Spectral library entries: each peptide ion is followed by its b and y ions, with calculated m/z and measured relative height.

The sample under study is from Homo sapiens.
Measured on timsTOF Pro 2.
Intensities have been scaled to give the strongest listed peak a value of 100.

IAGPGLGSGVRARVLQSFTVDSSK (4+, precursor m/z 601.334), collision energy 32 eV
234.145 81 y2
242.150 47 b3
321.177 73 y3
396.224 87 b5
710.383 13 b9
783.388 45 y7
797.439 100 y14 2+
870.420 65 y8
947.511 84 y18 2+
965.553 16 b11
998.479 31 y9

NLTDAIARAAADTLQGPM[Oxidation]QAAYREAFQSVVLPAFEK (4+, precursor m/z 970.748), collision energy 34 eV
329.182 45 b3
591.314 46 y5
592.307 63 b12 2+
642.831 24 b13 2+
704.398 46 y6
763.402 74 b15 2+
803.466 22 y7
989.567 34 y9
997.543 31 b10
1117.625 33 y10
1149.583 69 y20 2+
1178.094 60 y21 2+
1242.123 100 y22 2+
1298.665 80 y23 2+

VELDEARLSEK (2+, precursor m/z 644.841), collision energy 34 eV
229.118 100 b2
342.202 74 b3
363.187 36 y3
476.271 25 y4
586.272 57 b5
632.373 70 y5
703.410 11 y6
813.410 20 b7
832.452 7 y7
926.494 51 b8
947.479 43 y8
1013.526 52 b9
1060.563 60 y9
1142.569 48 b10
1189.606 63 y10

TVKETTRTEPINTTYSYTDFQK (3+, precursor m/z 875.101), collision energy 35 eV
458.261 73 b4
537.267 40 y4
628.846 92 b11 2+
638.314 100 y5
660.356 87 b6
786.915 9 b14 2+
1051.473 63 y8
1101.532 38 b19 2+
1212.090 57 y20 2+
1239.095 64 b21 2+

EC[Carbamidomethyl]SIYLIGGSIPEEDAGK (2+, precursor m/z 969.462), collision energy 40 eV
290.081 34 b2
377.113 27 b3
390.198 54 y4
490.197 50 b4
519.241 56 y5
648.284 28 y6
653.260 48 b5
745.336 100 y7
766.344 76 b6
858.420 46 y8
879.428 52 b7
936.450 19 b8
945.452 36 y9
993.471 11 b9
1002.474 66 y10
1059.495 63 y11
1080.503 22 b10
1172.579 35 y12
1193.587 16 b11
1285.663 18 y13
1448.727 35 y14
1648.843 37 y16

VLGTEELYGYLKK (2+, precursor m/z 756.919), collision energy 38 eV
213.160 41 b2
270.181 50 b3
275.208 36 y2
371.229 49 b4
388.292 42 y3
500.271 27 b5
551.355 43 y4
608.377 64 y5
629.314 57 b6
742.398 45 b7
771.440 97 y6
884.524 46 y7
905.461 28 b8
962.483 28 b9
1013.567 22 y8
1125.546 14 b10
1142.609 31 y9
1243.657 22 y10
1300.678 100 y11

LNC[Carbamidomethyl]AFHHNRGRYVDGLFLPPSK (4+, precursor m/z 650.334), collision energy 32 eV
331.198 38 y3
344.705 60 y6 2+
388.165 19 b3
428.250 100 y4
541.334 43 y5
575.770 43 b9 2+
682.331 26 b11 2+
688.403 19 y6
899.421 54 b15 2+
955.963 54 b16 2+
1029.497 49 b17 2+
1070.564 14 y18 2+
1086.039 35 b18 2+

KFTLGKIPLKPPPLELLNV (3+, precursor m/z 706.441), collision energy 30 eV
232.129 67 y2
345.213 69 y3
547.324 49 b5
563.871 54 b10 2+
612.397 56 b11 2+
660.924 100 b12 2+
665.411 52 y12 2+
675.419 41 b6
700.424 22 y6
765.992 34 b14 2+
788.503 23 b7
830.513 56 b15 2+
887.055 49 b16 2+
943.598 77 b17 2+
991.582 36 y9
1000.619 39 b18 2+

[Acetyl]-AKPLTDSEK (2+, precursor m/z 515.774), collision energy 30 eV
339.203 13 b3
363.187 18 y3
452.287 14 b4
478.214 17 y4
579.262 44 y5
668.361 10 b6
692.346 18 y6
755.393 1 b7
789.399 100 y7
884.436 17 b8
917.494 14 y8

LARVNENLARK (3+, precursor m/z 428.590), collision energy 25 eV
303.214 16 y2
341.230 38 b3
342.195 37 b6 2+
374.251 75 y3
399.217 3 b7 2+
487.335 100 y4
550.320 35 y9 2+
554.341 87 b5
585.839 94 y10 2+
601.378 65 y5
683.383 93 b6
730.421 13 y6
797.426 21 b7
844.464 15 y7

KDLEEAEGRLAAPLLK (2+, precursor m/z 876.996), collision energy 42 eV
260.197 83 y2
357.213 42 b3
470.334 100 y4
1138.694 30 y11
1267.737 38 y12
1283.659 43 b12
1493.796 34 b14

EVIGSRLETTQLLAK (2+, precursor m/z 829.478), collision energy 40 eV
218.150 69 y2
331.234 81 y3
444.318 76 y4
572.377 51 y5
642.357 52 b6
774.472 56 y7
1016.599 37 y9
1086.579 100 b10
1214.638 17 b11
1316.753 81 y12
1327.722 36 b12
1429.837 32 y13
1440.806 56 b13

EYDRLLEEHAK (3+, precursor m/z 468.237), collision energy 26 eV
242.629 45 y4 2+
339.166 31 b5 2+
484.251 39 y4
555.799 66 y9 2+
564.241 21 b4
613.294 100 y5
628.799 54 b10 2+
637.330 57 y10 2+
677.325 47 b5
726.378 30 y6
790.409 27 b6
1048.495 34 b8